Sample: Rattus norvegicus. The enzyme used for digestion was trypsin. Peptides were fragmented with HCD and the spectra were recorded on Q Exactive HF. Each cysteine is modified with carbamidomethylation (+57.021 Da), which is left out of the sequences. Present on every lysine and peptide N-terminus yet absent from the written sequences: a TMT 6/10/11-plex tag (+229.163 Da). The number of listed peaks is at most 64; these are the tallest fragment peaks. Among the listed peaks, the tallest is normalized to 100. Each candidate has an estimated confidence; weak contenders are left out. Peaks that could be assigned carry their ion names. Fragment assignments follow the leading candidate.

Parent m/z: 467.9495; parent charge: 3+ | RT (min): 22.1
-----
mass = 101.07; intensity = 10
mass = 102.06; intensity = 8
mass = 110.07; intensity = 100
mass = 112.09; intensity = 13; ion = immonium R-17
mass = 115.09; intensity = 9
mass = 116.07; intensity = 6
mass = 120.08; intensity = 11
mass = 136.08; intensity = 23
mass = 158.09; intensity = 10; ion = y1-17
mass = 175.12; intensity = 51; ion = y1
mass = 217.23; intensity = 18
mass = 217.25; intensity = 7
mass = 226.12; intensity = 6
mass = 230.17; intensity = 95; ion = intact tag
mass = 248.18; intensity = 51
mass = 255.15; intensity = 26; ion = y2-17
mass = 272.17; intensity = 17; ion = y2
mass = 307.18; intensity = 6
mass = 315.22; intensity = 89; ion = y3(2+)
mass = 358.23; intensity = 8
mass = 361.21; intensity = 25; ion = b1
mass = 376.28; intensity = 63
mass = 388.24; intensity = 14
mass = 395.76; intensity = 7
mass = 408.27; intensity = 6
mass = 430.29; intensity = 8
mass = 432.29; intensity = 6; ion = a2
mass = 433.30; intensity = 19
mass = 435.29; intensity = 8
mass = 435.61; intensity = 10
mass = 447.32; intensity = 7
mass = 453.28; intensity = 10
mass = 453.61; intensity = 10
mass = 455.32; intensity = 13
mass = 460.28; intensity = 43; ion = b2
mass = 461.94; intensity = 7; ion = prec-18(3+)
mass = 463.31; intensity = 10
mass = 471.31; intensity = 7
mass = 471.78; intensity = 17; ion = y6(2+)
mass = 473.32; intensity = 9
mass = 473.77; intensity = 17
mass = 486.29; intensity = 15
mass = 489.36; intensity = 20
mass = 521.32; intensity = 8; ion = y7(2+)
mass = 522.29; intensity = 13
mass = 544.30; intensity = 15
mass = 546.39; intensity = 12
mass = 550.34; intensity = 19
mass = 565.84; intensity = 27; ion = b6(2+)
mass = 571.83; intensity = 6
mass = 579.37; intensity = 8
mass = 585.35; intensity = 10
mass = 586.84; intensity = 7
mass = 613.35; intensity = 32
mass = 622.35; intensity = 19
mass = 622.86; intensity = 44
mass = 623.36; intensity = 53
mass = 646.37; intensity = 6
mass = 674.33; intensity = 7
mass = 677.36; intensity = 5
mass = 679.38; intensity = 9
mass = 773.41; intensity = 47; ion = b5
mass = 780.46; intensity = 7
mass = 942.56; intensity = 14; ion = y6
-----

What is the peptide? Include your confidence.
MVPTDKPR (confidence 95%)